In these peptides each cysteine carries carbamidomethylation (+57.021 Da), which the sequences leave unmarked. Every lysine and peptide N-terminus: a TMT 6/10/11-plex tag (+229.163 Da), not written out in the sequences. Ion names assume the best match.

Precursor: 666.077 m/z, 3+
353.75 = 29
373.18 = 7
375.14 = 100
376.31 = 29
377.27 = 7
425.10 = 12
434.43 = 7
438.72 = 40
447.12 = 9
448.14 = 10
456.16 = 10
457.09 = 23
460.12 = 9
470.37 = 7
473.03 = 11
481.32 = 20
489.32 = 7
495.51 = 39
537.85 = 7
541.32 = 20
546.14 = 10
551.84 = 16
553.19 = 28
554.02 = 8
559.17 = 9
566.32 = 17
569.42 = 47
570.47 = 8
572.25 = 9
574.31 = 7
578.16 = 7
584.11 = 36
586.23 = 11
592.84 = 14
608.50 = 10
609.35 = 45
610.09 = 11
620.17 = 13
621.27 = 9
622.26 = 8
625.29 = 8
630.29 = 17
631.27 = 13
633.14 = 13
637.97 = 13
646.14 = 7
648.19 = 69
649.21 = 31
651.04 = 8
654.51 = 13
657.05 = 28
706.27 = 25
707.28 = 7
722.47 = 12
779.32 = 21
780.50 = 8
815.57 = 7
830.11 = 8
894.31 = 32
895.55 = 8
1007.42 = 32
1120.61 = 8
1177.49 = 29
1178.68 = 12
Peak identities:
* 353.75 = b4++
* 425.10 = y3+
* 438.72 = b6++
* 448.14 = y7++
* 456.16 = b2+
* 495.51 = b7++
* 541.32 = a3+
* 553.19 = y4+
* 554.02 = y4+ 13C
* 569.42 = b3+
* 570.47 = b3+ 13C
* 609.35 = b9++
* 648.19 = y5-H2O+
* 649.21 = y5-H2O+ 13C
* 657.05 = b10-H2O++
* 706.27 = b4+
* 707.28 = b4+ 13C
* 722.47 = b11++
* 779.32 = y6+
* 780.50 = y6+ 13C
* 830.11 = b13++
* 894.31 = y7+
* 1007.42 = y8+
* 1120.61 = y9+
* 1177.49 = y10+
* 1178.68 = y10+ 13C
Call: LLLHIGIIDILQSYR (high, 99%)
Molecular formula: C91[13C]4H159N22[15N]O23; Share of listed intensity explained: 53%; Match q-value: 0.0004; From protein: Phosphatidylinositol 4-phosphate 5-kinase type-1 gamma (PIP5K1C, O60331); Position in protein: 390-404

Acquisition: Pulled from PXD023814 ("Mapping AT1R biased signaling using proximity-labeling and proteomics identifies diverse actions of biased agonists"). Sample species: Homo sapiens. The sample: material: cells (streptavidin-enriched proximity-labeled proteins); genotype: doxycycline-inducible AT1R-APEX overexpression; extract: biotin-streptavidin enrichment; method: TMT multiplexed labeling, Orbitrap. Peptides were generated by digestion with trypsin. Fragmentation mode: CID. MS2 resolution: low (0.5 m/z tolerance).